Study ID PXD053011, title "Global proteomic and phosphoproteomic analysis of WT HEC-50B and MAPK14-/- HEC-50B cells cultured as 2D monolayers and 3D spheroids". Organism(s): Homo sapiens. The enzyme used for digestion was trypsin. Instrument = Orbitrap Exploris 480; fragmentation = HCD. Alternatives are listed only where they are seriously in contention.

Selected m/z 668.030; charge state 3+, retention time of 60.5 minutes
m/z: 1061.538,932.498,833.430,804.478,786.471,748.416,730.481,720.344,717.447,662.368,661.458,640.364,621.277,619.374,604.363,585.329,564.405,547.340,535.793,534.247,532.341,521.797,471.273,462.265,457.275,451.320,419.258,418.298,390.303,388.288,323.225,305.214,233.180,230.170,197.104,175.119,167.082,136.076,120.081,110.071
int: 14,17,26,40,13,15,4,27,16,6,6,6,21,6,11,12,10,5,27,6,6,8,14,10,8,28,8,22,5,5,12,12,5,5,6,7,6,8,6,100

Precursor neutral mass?
2001.068 Da, the result of (m/z minus 1.00728) times 3.

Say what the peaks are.
* 175.119 = y1
* 534.247 = y5
* 621.277 = y6
* 720.344 = y7
* 833.430 = y8
* 932.498 = y9
* 1061.538 = y10
* 418.298 = b1
* 547.340 = b2
* 604.363 = b3
* 717.447 = b4
* 804.478 = b5
* 471.273 = b6++
* 535.793 = b7++
* 585.329 = b8++
* 786.471 = b5-H2O
* 462.265 = b6-H2O++
* 390.303 = a1
* 110.071 = immonium H
* 305.214 = cleaved tag

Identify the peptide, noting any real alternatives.
[+304.2071]-IEGLSHEVIVSAAC[+57.0215]GR
Match confidence: 99%

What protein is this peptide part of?
Protein RCC2 (RCC2, Q9P258), residues 196 to 211.